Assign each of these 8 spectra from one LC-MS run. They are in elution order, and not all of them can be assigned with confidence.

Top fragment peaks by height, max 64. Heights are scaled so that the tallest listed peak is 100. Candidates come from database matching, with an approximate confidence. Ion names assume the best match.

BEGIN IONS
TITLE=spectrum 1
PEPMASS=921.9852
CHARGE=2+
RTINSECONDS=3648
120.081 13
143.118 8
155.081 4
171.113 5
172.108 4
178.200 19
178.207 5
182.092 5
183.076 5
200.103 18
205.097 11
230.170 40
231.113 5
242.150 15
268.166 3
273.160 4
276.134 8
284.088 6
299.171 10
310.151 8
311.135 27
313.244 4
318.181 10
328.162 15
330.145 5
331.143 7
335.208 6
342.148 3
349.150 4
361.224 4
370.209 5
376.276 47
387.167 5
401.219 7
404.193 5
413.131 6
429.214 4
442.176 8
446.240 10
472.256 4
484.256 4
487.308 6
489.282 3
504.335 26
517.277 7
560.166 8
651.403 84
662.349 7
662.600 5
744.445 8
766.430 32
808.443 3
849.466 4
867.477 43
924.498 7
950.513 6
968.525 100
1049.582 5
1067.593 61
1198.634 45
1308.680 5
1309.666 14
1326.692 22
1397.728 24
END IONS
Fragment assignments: y1 at 376.276, y2 at 504.335, y3 at 651.403, y4 at 766.430, y5 at 867.477, y6 at 968.525, y7 at 1067.593, y8 at 1198.634, y9 at 1326.692, y10 at 1397.728, b2 at 205.097, b3 at 318.181, b4 at 446.240, b5 at 517.277, y2-NH3 at 487.308, y5-H2O at 849.466, y6-H2O at 950.513, y7-H2O at 1049.582, y9-H2O at 1308.680, y9-NH3 at 1309.666, b4-NH3 at 429.214, a5 at 489.282, int. GI-CO at 143.118, int. GI at 171.113, int. QA-CO at 172.108, int. QA at 200.103, int. IQ at 242.150, int. FQ at 276.134, int. GIQ at 299.171, int. QAQ at 328.162, int. AQM at 331.143, int. GIQA at 370.209, Imm-F at 120.081, whole tag at 230.170
Call: FGIQAQMVTTDFQK[+229.1629]
Match confidence: 99%
Formula: C80[13C]4H132N19[15N]O24S | Calculated mass: 1841.9549 Da | Precursor error: +0.5 ppm | Cleavages seen: 12 of 13 | Protein: Proteasome subunit beta type-3 (Psmb3, Q9R1P1)

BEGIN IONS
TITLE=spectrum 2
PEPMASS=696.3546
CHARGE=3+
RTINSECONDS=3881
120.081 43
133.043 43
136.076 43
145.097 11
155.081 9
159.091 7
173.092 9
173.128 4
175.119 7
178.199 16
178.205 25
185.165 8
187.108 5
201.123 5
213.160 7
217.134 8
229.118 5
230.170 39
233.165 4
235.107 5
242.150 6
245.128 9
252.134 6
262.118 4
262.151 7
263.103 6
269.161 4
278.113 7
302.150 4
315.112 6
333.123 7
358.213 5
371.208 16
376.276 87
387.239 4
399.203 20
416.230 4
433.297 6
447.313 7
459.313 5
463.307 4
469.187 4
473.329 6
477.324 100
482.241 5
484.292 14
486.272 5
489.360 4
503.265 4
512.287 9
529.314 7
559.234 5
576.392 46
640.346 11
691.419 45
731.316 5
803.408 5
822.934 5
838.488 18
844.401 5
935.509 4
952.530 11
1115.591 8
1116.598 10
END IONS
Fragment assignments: y1 at 376.276, y2 at 477.324, y3 at 576.392, y4 at 691.419, y5 at 838.488, y6 at 952.530, y7 at 1115.591, b2 at 173.092, b3 at 333.123, b7 at 731.316, b8 at 844.401, y2-H2O at 459.313, y6-NH3 at 935.509, b2-H2O at 155.081, b3-H2O at 315.112, b5-H2O at 469.187, a2 at 145.097, int. VT-CO at 173.128, int. VT at 201.123, int. PF-CO at 217.134, int. FD-CO at 235.107, int. LQ at 242.150, int. PF at 245.128, int. PGP at 252.134, int. NF at 262.118, int. FD at 263.103, int. YN at 278.113, int. GPF at 302.150, int. PFL at 358.213, int. PGPF at 399.203, int. PFLQ at 486.272, int. PGPFL at 512.287, int. PGPFLQ at 640.346, Imm-F at 120.081, Imm-C(cam) at 133.043, Imm-Y at 136.076, whole tag at 230.170, y7 isotope at 1116.598
Call: TAC[+57.0215]PGPFLQYNFDVTK[+229.1629]
Match confidence: 99%
Formula: C93[13C]4H144N21[15N]O27S | Calculated mass: 2086.0397 Da | Precursor error: +1.1 ppm | Cleavages seen: 11 of 15

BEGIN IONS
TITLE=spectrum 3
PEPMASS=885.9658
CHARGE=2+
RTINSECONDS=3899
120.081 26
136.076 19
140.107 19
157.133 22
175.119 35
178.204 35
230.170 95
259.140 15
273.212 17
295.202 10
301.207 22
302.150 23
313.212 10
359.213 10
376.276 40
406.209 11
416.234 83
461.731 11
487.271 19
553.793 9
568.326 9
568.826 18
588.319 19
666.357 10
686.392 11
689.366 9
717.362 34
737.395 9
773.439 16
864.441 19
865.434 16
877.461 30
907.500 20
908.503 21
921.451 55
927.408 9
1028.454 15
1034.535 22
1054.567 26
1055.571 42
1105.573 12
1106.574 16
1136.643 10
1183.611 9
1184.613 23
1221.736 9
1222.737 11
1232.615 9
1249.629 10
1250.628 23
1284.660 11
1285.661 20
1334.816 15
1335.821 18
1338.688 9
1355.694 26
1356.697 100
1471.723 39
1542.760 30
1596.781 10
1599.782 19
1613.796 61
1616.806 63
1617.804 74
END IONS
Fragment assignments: y1 at 175.119, y6 at 666.357, y7 at 737.395, y9 at 907.500, y10 at 1054.567, y11 at 1183.611, y12 at 1284.660, y13 at 1355.694, b1 at 301.207, b2 at 416.234, b3 at 487.271, b4 at 588.319, b5 at 717.362, b7 at 921.451, b8 at 1034.535, b9 at 1105.573, b11 at 1249.629, y2-NH3 at 259.140, y3-NH3 at 406.209, a1 at 273.212, a5 at 689.366, Imm-F at 120.081, whole tag at 230.170, y9 isotope at 908.503, b9 isotope at 1106.574
Call: [+229.1629]-AN[+0.9840]ATEFGLASGVFTR
Match confidence: 99%
Formula: C76[13C]4H124N19[15N]O25 | Calculated mass: 1769.9151 Da | Precursor error: +1.1 ppm | Cleavages seen: 11 of 14 | Protein: Cytosolic 10-formyltetrahydrofolate dehydrogenase (Aldh1l1, Q8R0Y6)

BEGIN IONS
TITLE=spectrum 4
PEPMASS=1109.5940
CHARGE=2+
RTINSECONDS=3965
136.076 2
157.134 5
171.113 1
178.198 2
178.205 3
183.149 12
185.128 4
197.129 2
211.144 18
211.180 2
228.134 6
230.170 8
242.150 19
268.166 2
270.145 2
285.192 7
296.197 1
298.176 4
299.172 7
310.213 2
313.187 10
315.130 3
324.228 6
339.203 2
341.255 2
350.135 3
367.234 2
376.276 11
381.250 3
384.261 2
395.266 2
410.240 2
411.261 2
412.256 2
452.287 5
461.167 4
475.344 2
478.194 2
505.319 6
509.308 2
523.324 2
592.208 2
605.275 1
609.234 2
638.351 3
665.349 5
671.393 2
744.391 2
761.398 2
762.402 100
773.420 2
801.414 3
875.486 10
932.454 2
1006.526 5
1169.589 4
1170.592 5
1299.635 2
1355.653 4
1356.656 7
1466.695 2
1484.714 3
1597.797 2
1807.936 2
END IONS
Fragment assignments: y1 at 376.276, y2 at 505.319, y3 at 665.349, y4 at 762.402, y5 at 875.486, y6 at 1006.526, y7 at 1169.589, y9 at 1355.653, b2 at 185.128, b3 at 242.150, b4 at 313.187, b5 at 412.256, b6 at 509.308, y4-H2O at 744.391, y10-NH3 at 1466.695, a2 at 157.134, a4 at 285.192, a5 at 384.261, int. IG at 171.113, int. PL-CO at 183.149, int. VP at 197.129, int. PL at 211.144, int. GAV at 228.134, int. AVP at 268.166, int. IQG at 299.172, int. VPL at 310.213, int. QGE at 315.130, int. PLI at 324.228, int. GEY at 350.135, int. AVPL at 381.250, int. PLIQ at 452.287, int. QGEY at 478.194, int. PLIQGE at 638.351, Imm-Y at 136.076, whole tag at 230.170, y7 isotope at 1170.592, y9 isotope at 1356.656
Call: AIGAVPLIQGEYMIPC[+57.0215]EK[+229.1629]
Match confidence: 99%
Formula: C97[13C]4H165N22[15N]O28S2 | Calculated mass: 2217.1740 Da | Precursor error: -0.3 ppm | Cleavages seen: 13 of 17

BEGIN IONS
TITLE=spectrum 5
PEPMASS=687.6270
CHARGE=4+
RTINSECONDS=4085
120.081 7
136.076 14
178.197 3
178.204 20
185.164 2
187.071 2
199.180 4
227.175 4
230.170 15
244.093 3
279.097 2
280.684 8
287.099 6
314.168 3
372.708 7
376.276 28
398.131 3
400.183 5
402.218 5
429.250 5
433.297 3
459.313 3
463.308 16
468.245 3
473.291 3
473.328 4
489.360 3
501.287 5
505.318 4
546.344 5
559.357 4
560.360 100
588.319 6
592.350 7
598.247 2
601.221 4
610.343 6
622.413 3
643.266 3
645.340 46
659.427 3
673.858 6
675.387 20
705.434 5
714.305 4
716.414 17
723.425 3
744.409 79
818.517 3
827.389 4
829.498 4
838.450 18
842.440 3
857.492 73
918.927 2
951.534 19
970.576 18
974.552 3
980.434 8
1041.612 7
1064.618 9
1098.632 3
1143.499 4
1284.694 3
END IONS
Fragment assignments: y1 at 376.276, y2 at 463.308, y3 at 560.360, y3²⁺ at 280.684, y4 at 675.387, y5 at 838.450, y6 at 951.534, y7 at 1064.618, b2 at 402.218, b3 at 501.287, b4 at 588.319, b5 at 645.340, b6 at 744.409, b7 at 857.492, b8 at 970.576, b9 at 1041.612, b10 at 1098.632, b12 at 1284.694, a3 at 473.291, a6 at 716.414, a7 at 829.498, int. GE at 187.071, int. LI-CO at 199.180, int. LI at 227.175, int. GGE at 244.093, int. YD at 279.097, int. N[+0.9840]GN at 287.099, int. N[+0.9840]GNI at 400.183, Imm-Y at 136.076, whole tag at 230.170
Call: [+229.1629]-GDVSGVLIAGGEN[+0.9840]GNIILYDPSK[+229.1629]
Match confidence: 80%
Other possibilities: [+229.1629]-GDVSGVLIAGGENGN[+0.9840]IILYDPSK[+229.1629], 10%
Protein: Protein transport protein Sec31A (Sec31a, Q3UPL0)

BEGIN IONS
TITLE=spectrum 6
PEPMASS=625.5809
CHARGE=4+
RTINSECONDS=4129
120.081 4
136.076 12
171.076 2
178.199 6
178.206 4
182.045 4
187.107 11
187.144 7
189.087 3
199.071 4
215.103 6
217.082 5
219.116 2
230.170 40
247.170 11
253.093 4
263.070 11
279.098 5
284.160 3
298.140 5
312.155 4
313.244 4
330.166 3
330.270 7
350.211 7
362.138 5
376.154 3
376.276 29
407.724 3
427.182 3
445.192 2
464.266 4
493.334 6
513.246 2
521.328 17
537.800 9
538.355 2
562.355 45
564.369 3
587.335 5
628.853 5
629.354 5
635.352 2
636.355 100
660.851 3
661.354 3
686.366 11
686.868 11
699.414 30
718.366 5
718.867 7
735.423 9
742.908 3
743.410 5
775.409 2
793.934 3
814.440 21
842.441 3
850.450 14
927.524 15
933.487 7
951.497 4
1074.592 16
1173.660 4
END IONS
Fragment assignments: y1 at 376.276, y2 at 562.355, y3 at 699.414, y3²⁺ at 350.211, y4 at 814.440, y4²⁺ at 407.724, y5 at 927.524, y5²⁺ at 464.266, y6 at 1074.592, y6²⁺ at 537.800, y7 at 1173.660, y7²⁺ at 587.335, y8²⁺ at 660.851, y9²⁺ at 718.366, b2 at 521.328, b3 at 636.355, b4 at 735.423, b5 at 850.450, b6 at 951.497, y8-CH4SO²⁺ at 628.853, y9-CH4SO²⁺ at 686.366, b6-H2O at 933.487, a1 at 330.270, a2 at 493.334, int. DV-CO at 187.107, int. DT-CO at 189.087, int. DT-H2O at 199.071, int. DV at 215.103, int. DT at 217.082, int. DH at 253.093, int. DM[+15.9949] at 263.070, int. YD at 279.098, int. DTL-H2O at 312.155, int. DTL at 330.166, int. DM[+15.9949]V at 362.138, int. LDM[+15.9949] at 376.154, int. DTLD at 445.192, int. FLDH at 513.246, Imm-F at 120.081, Imm-Y at 136.076, whole tag at 230.170, y8-CH4SO²⁺ isotope at 629.354, y8²⁺ isotope at 661.354, y9-CH4SO²⁺ isotope at 686.868, y9²⁺ isotope at 718.867
Call: K[+229.1629]YDVDTLDM[+15.9949]VFLDHWK[+229.1629]
Match confidence: 99%
Formula: C110[13C]8H177N23[15N]2O32S | Calculated mass: 2498.2921 Da | Precursor error: +0.9 ppm | Cleavages seen: 14 of 15 | Protein: Catechol O-methyltransferase (Comt, O88587)

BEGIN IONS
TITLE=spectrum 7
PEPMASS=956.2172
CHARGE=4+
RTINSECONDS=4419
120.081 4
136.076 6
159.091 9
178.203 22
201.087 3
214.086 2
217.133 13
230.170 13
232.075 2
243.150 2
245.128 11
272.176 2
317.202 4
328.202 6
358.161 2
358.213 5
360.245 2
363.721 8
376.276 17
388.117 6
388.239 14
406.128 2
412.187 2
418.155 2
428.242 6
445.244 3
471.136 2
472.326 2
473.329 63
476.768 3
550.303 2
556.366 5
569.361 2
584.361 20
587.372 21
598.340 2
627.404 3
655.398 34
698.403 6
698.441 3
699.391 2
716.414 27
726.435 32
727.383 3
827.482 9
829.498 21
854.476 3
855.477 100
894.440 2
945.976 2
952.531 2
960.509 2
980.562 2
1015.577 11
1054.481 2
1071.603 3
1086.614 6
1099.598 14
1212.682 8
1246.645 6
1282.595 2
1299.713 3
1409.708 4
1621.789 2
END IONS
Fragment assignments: y1 at 376.276, y2 at 473.329, y3 at 587.372, y4 at 716.414, y5 at 829.498, y6 at 1015.577, y7 at 1086.614, y8 at 1246.645, y9 at 1409.708, b1 at 317.202, b2 at 388.239, b4 at 584.361, b5 at 655.398, b6 at 726.435, b7 at 855.477, b8 at 952.531, b9 at 1099.598, b10 at 1212.682, b11 at 1299.713, y3-H2O at 569.361, y4-H2O at 698.403, y4-NH3 at 699.391, y11-CH4SO at 1621.789, a2 at 360.245, a4 at 556.366, a5 at 627.404, a6 at 698.441, a7 at 827.482, a9 at 1071.603, int. AE at 201.087, int. PF-CO at 217.133, int. C[+57.0215]A at 232.075, int. PF at 245.128, int. VEE at 358.161, int. PFL at 358.213, int. EEM[+15.9949]-H2O at 388.117, int. EEM[+15.9949] at 406.128, int. C[+57.0215]AW at 418.155, int. PFLS at 445.244, int. M[+15.9949]YC[+57.0215] at 471.136, Imm-F at 120.081, Imm-Y at 136.076, Imm-W at 159.091, whole tag at 230.170
Call: [+229.1629]-SAPVAAEPFLSGTSSNYVEEM[+15.9949]YC[+57.0215]AWLENPK[+229.1629]
Match confidence: 99%
Formula: C165[13C]8H259N37[15N]2O54S2 | Calculated mass: 3820.8370 Da | Precursor error: +0.7 ppm | Cleavages seen: 19 of 29 | Protein: 2-oxoglutarate dehydrogenase complex component E1 (Ogdh, Q60597)

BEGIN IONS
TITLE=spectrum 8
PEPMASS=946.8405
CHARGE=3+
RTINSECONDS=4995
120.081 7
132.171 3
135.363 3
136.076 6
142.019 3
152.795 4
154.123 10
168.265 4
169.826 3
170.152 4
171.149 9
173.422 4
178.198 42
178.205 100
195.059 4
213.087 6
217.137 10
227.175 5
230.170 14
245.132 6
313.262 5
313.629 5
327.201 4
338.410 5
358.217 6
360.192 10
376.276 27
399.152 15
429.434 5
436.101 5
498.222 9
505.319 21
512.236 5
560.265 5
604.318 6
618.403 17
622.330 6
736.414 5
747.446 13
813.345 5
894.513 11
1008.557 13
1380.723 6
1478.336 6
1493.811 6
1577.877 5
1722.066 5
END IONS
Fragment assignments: y1 at 376.276, y2 at 505.319, y3 at 618.403, y4 at 747.446, y5 at 894.513, y6 at 1008.557, y10 at 1380.723, y11 at 1493.811, b2 at 245.132, b3 at 358.217, b5 at 622.330, b5-H2O at 604.318, a2 at 217.137, int. PDGE at 399.152, int. PDGEV at 498.222, Imm-F at 120.081, Imm-Y at 136.076, whole tag at 230.170
Call: MLIYTILPDGEVIADSVNFEIEK[+229.1629]
Match confidence: 99%
Formula: C127[13C]4H209N26[15N]O40S | Calculated mass: 2837.4975 Da | Precursor error: +0.8 ppm | Cleavages seen: 11 of 22

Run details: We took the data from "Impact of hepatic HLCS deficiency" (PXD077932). The origin of the sample is Mus musculus. Protease used: trypsin. Acquisition: HCD on Orbitrap Fusion Lumos.